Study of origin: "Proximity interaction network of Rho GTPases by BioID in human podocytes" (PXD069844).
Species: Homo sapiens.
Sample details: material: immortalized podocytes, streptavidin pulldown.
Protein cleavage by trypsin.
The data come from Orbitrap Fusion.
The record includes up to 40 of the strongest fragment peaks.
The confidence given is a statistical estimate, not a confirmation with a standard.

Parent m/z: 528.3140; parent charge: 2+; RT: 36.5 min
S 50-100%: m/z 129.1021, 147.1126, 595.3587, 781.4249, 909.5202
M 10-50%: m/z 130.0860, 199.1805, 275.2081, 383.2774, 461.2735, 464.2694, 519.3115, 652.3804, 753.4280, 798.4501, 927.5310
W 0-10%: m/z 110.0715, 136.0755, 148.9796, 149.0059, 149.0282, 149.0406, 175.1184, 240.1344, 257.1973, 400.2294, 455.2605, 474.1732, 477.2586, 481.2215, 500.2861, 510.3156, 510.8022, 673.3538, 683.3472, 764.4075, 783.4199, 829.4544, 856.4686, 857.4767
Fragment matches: y1 +K at 147.11 | y2 +K at 275.21 | y4 +GE at 461.27 | y6 +PD at 673.35 | y7 +R at 829.45 | b3 +LIR at 383.28 | b5 +PD at 595.36 | b6 +G at 652.38 | b7 +E at 781.42 | b8 +K at 909.52 | b8++ at 455.26 | y1-H2O at 129.10 | y1-NH3 at 130.09 | y2-H2O at 257.20 | a2 at 199.18 | a7 at 753.43 | precursor-H2O++ at 519.31
Possible peptides:
  LIRPDGEKK: 99%
Theoretical neutral mass: 1054.6135 Da; Precursor error: -0.0 ppm; Matched intensity: 77%; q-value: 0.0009; Neutral mass: 1054.613 Da; Cleavage: one end was not made by the enzyme; Order not fixed by the main ion series: P4-D5